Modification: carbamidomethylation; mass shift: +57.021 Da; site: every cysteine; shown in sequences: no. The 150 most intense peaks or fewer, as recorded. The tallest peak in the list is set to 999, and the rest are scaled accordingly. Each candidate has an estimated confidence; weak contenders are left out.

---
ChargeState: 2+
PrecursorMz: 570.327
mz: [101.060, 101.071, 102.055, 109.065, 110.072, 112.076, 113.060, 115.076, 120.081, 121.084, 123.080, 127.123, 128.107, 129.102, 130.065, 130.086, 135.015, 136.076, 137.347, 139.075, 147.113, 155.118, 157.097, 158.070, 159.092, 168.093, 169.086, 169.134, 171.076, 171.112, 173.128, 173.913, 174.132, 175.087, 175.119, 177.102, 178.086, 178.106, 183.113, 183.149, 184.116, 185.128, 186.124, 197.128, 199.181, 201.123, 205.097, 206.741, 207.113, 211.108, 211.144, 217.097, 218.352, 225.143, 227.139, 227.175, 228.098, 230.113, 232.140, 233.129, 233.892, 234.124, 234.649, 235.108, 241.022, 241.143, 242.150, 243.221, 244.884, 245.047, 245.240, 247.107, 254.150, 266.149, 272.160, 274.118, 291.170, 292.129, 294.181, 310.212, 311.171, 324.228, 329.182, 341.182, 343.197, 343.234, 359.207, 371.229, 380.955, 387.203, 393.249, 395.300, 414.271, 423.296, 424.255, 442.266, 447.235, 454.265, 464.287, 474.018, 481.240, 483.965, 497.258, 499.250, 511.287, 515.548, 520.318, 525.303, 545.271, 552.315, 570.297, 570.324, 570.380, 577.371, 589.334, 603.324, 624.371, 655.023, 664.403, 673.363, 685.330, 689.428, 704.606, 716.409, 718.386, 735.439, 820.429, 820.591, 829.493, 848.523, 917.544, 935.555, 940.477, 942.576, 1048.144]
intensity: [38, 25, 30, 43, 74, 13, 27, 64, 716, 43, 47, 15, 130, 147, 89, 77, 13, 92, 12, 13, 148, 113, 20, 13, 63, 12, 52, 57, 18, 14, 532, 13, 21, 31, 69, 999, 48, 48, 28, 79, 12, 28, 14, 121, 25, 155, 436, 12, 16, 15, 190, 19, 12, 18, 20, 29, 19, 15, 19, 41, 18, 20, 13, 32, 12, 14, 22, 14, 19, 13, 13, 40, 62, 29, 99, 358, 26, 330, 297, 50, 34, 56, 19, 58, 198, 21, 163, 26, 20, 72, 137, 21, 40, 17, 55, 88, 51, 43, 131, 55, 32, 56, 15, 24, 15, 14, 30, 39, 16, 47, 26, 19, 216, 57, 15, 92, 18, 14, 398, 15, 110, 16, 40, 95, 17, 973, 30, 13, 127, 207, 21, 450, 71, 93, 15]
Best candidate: GFSIASIAVFK
Conf.: 99%
Runners-up: none found
PTMs: none | Theoretical neutral mass: 1138.6386 Da | Share of listed intensity explained: 63% | Bond coverage: 9 of 10 | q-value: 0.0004 | Measured neutral mass: 1138.639 Da | Residues the ladder does not order: G1-F2
Fragment annotation:
mz,ion
120.08,immonium F
121.08,immonium F isotope
129.10,y1-H2O
130.09,y1-NH3
147.11,y1
171.11,internal AV
173.13,internal SI-CO
174.13,internal SI-CO isotope
177.10,a2
178.11,a2 isotope
183.11,internal SI-H2O
185.13,internal IA
201.12,internal SI
205.10,b2
207.11,internal FS-CO
217.10,internal FS-H2O
235.11,internal FS
254.15,internal SIA-H2O
272.16,internal SIA
274.12,b3-H2O
292.13,b3
294.18,y2
343.20,internal ASIA
371.23,internal SIAV
387.20,b4-H2O
393.25,y3
464.29,y4
545.27,b6-H2O
570.32,prec++
577.37,y5
664.40,y6
735.44,y7
848.52,y8
917.54,y9-H2O
935.56,y9

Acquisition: Species of origin: Nicotiana benthamiana. The digestion used trypsin. The software merged each recognised isotope cluster into one peak at charge 1.